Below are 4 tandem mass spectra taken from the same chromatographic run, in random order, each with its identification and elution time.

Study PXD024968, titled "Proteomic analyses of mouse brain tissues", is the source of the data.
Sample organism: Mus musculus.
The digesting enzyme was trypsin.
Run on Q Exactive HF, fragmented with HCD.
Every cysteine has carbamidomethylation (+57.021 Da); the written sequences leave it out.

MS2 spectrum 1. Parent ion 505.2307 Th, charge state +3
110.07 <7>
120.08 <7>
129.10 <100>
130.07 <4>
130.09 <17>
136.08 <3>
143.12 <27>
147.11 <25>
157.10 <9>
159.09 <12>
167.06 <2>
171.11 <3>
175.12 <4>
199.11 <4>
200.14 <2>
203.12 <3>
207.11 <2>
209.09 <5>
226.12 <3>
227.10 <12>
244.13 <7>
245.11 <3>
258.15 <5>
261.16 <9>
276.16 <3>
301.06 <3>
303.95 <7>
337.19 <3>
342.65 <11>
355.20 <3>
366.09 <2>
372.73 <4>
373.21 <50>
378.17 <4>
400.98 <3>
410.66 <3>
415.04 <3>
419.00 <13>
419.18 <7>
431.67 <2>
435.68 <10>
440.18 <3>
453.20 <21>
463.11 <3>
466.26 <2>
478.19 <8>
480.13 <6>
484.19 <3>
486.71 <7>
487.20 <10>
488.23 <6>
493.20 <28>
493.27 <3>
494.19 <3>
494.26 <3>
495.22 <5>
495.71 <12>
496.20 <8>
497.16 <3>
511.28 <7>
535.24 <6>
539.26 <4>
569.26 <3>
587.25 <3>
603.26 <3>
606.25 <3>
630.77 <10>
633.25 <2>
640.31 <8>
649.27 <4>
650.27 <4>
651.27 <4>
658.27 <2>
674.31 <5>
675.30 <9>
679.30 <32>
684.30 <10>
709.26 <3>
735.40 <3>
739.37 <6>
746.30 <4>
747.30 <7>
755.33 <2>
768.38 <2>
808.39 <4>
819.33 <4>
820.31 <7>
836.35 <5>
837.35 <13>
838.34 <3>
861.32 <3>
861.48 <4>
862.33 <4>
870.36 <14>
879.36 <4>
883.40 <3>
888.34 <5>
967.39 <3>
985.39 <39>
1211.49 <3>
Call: GVPGREEDADDPEK
How sure: almost certain, 99%
Peak identities: 147.11 (y_1) | 276.16 (y_2) | 373.21 (y_3) | 488.23 (y_4) | 603.26 (y_5) | 674.31 (y_6) | 630.77 (y_11++) | 679.30 (y_12++) | 453.20 (y_12+++) | 157.10 (b_2) | 684.30 (b_13++) | 130.09 (y_1-NH3) | 258.15 (y_2-H2O) | 130.07 (y_2-NH3++) | 355.20 (y_3-H2O) | 129.10 (a_2) | 569.26 (int. PGREE)
tR = 14.9 min

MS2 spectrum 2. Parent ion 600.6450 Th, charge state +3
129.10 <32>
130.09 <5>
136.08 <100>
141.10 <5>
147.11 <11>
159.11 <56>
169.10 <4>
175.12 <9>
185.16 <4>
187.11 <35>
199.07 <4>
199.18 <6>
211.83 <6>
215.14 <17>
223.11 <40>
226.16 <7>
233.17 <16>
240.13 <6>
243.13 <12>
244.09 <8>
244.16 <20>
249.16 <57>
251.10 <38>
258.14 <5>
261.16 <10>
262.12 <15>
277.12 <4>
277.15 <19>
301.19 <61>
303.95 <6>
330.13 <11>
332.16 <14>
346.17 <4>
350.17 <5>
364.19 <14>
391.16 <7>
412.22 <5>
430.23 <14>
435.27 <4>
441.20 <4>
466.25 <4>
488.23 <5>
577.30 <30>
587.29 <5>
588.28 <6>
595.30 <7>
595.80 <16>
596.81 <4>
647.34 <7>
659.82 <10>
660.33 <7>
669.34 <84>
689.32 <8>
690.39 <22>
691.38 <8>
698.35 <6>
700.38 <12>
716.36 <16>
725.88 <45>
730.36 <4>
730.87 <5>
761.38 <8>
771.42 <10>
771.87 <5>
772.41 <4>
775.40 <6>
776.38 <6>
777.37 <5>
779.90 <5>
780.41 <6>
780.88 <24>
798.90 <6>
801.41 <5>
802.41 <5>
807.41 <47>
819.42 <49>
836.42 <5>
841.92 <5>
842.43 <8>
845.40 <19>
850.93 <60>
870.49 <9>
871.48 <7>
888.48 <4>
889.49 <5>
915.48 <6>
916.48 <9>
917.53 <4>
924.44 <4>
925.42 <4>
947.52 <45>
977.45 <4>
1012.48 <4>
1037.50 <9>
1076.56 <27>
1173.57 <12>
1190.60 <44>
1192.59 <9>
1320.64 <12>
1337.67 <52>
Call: VSYIFNEKEIFEGPK
How sure: almost certain, 99%
Peak identities: 147.11 (y_1) | 244.16 (y_2) | 301.19 (y_3) | 430.23 (y_4) | 577.30 (y_5) | 819.42 (y_7) | 947.52 (y_8) | 1076.56 (y_9) | 1190.60 (y_10) | 595.80 (y_10++) | 1337.67 (y_11) | 669.34 (y_11++) | 725.88 (y_12++) | 807.41 (y_13++) | 850.93 (y_14++) | 187.11 (b_2) | 350.17 (b_3) | 129.10 (y_1-H2O) | 130.09 (y_1-NH3) | 226.16 (y_2-H2O) | 412.22 (y_4-H2O) | 801.41 (y_7-H2O) | 1173.57 (y_10-NH3) | 587.29 (y_10-NH3++) | 1320.64 (y_11-NH3) | 660.33 (y_11-H2O++) | 798.90 (y_13-NH3++) | 841.92 (y_14-H2O++) | 169.10 (b_2-H2O) | 332.16 (b_3-H2O) | 159.11 (a_2) | 215.14 (int. EI-CO) | 223.11 (int. SY-CO) | 233.17 (int. IF-CO) | 240.13 (int. EK-H2O) | 243.13 (int. EI) | 244.09 (int. NE) | 249.16 (int. YI-CO) | 251.10 (int. SY) | 258.14 (int. EK) | 261.16 (int. IF) | 262.12 (int. FN) | 277.12 (int. FE) | 277.15 (int. YI) | 346.17 (int. SYI-H2O) | 364.19 (int. SYI) | 391.16 (int. FNE) | 136.08 (imm(Y)) | 842.43 (y_14-H2O++ iso1)
tR = 61.0 min

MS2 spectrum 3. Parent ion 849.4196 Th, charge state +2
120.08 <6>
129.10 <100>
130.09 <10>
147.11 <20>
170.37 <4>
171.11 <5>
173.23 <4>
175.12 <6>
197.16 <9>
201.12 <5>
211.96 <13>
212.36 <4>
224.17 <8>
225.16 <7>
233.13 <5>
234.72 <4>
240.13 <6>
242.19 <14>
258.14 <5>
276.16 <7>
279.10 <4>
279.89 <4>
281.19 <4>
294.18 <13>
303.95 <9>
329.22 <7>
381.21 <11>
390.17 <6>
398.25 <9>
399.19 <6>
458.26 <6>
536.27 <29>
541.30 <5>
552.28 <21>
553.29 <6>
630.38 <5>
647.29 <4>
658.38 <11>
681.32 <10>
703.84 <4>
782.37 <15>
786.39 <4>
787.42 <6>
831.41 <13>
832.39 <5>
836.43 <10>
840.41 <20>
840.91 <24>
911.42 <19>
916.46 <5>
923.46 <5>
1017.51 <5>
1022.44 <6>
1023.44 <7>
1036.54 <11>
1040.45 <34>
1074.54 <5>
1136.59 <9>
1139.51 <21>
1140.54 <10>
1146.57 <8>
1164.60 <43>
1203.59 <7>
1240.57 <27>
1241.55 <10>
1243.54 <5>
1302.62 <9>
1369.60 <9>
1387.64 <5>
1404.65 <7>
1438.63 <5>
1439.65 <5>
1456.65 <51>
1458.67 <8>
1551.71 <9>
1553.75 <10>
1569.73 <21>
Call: KLSETVEETEGNSFK
How sure: highly likely, 90%
Peak identities: 147.11 (y_1) | 294.18 (y_2) | 381.21 (y_3) | 552.28 (y_5) | 681.32 (y_6) | 782.37 (y_7) | 911.42 (y_8) | 1040.45 (y_9) | 1139.51 (y_10) | 1240.57 (y_11) | 1369.60 (y_12) | 1456.65 (y_13) | 1569.73 (y_14) | 242.19 (b_2) | 329.22 (b_3) | 458.26 (b_4) | 658.38 (b_6) | 787.42 (b_7) | 916.46 (b_8) | 1017.51 (b_9) | 1146.57 (b_10) | 1203.59 (b_11) | 1404.65 (b_13) | 1551.71 (b_14) | 129.10 (y_1-H2O) | 130.09 (y_1-NH3) | 1022.44 (y_9-H2O) | 1023.44 (y_9-NH3) | 1438.63 (y_13-H2O) | 224.17 (b_2-H2O) | 225.16 (b_2-NH3) | 541.30 (b_5-H2O) | 1387.64 (b_13-NH3) | 630.38 (a_6) | 840.41 (precursor-H2O++) | 840.91 (precursor-NH3++) | 201.12 (int. LS) | 120.08 (imm(F))
tR = 30.2 min

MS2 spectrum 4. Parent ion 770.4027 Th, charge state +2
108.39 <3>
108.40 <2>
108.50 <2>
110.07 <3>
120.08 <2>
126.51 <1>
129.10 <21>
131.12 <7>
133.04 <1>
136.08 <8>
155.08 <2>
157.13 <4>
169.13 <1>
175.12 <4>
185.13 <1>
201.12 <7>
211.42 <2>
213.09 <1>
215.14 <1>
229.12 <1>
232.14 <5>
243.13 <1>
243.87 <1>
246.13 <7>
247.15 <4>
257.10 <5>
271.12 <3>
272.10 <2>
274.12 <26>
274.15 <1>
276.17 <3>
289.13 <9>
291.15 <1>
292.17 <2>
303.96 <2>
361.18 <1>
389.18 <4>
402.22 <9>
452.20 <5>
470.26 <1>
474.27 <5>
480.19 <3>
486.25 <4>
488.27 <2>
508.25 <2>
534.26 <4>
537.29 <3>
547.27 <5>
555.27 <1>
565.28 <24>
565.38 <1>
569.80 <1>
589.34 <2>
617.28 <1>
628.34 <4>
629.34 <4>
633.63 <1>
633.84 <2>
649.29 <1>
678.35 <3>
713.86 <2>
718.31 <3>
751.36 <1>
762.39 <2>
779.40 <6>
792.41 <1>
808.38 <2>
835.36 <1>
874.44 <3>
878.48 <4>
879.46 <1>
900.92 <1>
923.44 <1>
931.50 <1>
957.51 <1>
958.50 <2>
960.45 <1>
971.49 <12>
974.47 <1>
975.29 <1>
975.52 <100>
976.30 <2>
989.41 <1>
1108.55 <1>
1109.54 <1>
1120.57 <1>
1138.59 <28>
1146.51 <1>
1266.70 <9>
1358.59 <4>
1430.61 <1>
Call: ICKYPVTGLFEGR
How sure: almost certain, 99%
Peak identities: 175.12 (y_1) | 232.14 (y_2) | 361.18 (y_3) | 508.25 (y_4) | 678.35 (y_6) | 779.40 (y_7) | 878.48 (y_8) | 975.52 (y_9) | 488.27 (y_9++) | 1138.59 (y_10) | 569.80 (y_10++) | 633.84 (y_11++) | 713.86 (y_12++) | 274.12 (b_2) | 402.22 (b_3) | 565.28 (b_4) | 957.51 (y_9-H2O) | 958.50 (y_9-NH3) | 1120.57 (y_10-H2O) | 547.27 (b_4-H2O) | 246.13 (a_2) | 537.29 (a_4) | 201.12 (int. VT) | 289.13 (int. CK) | 292.17 (int. KY) | 452.20 (int. CKY) | 120.08 (imm(F)) | 133.04 (imm(C(cam))) | 136.08 (imm(Y))
tR = 49.8 min